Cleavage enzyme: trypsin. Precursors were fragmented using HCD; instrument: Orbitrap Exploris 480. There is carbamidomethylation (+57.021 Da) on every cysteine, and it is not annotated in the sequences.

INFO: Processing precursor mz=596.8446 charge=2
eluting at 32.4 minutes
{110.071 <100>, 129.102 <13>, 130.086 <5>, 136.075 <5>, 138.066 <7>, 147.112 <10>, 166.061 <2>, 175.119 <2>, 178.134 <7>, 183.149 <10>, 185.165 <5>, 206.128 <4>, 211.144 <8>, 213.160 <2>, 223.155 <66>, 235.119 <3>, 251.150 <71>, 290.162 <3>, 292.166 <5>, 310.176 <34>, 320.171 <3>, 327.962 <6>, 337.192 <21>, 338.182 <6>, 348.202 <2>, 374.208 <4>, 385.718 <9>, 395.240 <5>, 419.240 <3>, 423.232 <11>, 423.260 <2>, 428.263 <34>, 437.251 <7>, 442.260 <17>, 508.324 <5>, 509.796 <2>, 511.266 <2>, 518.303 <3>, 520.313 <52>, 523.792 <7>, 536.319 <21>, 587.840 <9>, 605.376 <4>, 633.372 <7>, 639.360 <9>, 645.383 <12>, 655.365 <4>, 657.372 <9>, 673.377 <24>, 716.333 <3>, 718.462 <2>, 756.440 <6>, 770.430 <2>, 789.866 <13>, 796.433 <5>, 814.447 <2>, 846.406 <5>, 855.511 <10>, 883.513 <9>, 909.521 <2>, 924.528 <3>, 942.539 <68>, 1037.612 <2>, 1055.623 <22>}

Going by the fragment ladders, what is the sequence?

For precursor m/z 596.8446 and charge 2+: neutral mass 1191.675 Da.

Here is the y series, read from the C-terminus and starting from water plus a proton (19.018):
y1 147.112: +128.094 = K
y2 310.176: +163.064 = Y
y3 423.260: +113.084 = L/I
y4 520.313: +97.053 = P
y5 657.372: +137.059 = H
y6 756.440: +99.068 = V
y7 855.511: +99.071 = V
y8 942.539: +87.028 = S
y9 1055.623: +113.084 = L/I
Interval from the last y ion to the full peptide (MH+): 137.06 = H

b ladder from the N-terminus, baseline proton = 1.007:
b2 251.150: +250.143 = a gap (could be H + L/I, in either order)
b3 338.182: +87.032 = S
b4 437.251: +99.069 = V
b5 536.319: +99.068 = V
b6 673.377: +137.058 = H
b7 770.430: +97.053 = P
b8 883.513: +113.083 = L/I
Step from the final b ion to the whole peptide (MH+ - H2O): 291.16 = a gap (could be K + Y, in either order)

For the matched peptide, HLSVVHPIYK, the calculated mass is 1191.676 Da. These steps cannot tell L from I.

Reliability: very strong, 99%
Explained peaks: 147.112: y1, 310.176: y2, 423.260: y3, 520.313: y4, 657.372: y5, 756.440: y6, 855.511: y7, 942.539: y8, 1055.623: y9, 251.150: b2, 338.182: b3, 437.251: b4, 536.319: b5, 673.377: b6, 337.192: b6²⁺, 770.430: b7, 385.718: b7²⁺, 883.513: b8, 442.260: b8²⁺, 523.792: b9²⁺, 129.102: y1-H2O, 130.086: y1-NH3, 292.166: y2-H2O, 924.528: y8-H2O, 1037.612: y9-H2O, 320.171: b3-H2O, 419.240: b4-H2O, 518.303: b5-H2O, 655.365: b6-H2O, 223.155: a2, 508.324: a5, 645.383: a6, 587.840: prec-H2O²⁺, 183.149: int(PI-CO), 211.144: int(PI), 235.119: int(HP), 348.202: int(HPI), 374.208: int(PIY), 423.232: int(SVVH), 511.266: int(HPIY), 110.071: Imm-H, 136.075: Imm-Y